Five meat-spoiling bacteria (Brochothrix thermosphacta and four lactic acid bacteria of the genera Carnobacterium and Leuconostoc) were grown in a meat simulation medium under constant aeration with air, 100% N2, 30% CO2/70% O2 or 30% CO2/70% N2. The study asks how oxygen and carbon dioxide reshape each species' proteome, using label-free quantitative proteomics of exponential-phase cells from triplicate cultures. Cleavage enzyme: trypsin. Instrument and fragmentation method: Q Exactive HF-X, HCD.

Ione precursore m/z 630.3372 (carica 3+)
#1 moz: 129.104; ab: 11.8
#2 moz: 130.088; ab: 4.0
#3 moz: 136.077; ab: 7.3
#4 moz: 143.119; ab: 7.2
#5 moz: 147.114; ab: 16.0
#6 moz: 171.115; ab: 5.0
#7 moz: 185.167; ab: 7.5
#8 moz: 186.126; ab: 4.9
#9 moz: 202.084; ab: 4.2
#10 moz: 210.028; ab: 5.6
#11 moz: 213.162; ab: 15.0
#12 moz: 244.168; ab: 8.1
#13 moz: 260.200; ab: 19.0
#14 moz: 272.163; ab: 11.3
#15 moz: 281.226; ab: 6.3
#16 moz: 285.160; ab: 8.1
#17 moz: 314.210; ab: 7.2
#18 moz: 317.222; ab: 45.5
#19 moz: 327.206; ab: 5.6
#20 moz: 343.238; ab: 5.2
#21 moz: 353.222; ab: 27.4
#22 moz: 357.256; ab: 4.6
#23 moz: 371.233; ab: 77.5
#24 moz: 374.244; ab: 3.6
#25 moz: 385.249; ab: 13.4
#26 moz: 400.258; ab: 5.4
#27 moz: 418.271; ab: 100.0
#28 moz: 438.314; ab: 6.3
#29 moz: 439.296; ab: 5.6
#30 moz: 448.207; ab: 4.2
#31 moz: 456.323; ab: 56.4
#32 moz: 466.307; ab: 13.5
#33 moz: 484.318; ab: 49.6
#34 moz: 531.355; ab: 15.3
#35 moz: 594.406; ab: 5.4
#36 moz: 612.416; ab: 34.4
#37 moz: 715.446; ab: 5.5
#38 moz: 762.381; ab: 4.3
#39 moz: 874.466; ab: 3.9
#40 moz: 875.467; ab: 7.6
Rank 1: NSLSH(cam)NLSTYDLLNIK (0.30)
Fragment matches: y1-H2O = 129.104, y1-NH3 = 130.088, imm(Y) = 136.077, y1 = 147.114, b2 = 202.084, y4++ = 244.168, y2 = 260.200, y3 = 374.244, y6 = 715.446